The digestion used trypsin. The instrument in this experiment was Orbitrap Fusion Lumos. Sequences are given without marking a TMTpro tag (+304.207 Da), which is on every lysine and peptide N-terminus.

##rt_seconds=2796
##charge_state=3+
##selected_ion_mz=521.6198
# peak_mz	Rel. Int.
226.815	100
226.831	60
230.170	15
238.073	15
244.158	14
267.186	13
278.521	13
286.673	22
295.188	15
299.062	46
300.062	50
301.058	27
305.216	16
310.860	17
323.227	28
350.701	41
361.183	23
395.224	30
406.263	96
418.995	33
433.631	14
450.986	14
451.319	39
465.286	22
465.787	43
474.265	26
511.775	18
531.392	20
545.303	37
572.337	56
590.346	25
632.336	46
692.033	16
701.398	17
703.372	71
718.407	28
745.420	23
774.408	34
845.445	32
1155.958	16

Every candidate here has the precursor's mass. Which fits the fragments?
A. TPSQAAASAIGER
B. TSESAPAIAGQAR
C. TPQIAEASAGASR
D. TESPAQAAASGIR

A (TPSQAAASAIGER). Looking at matched b and y ions, we get 10 for A, 1 for B, 1 for C and 1 for D.

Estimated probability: 0.99
Peak annotations:
b1	406.263
y7	703.372
b3-18	572.337
y6	632.336
y5	545.303
y8	774.408
y9	845.445
b4	718.407
y4	474.265
b3	590.346
y3	361.183
whole tag	305.216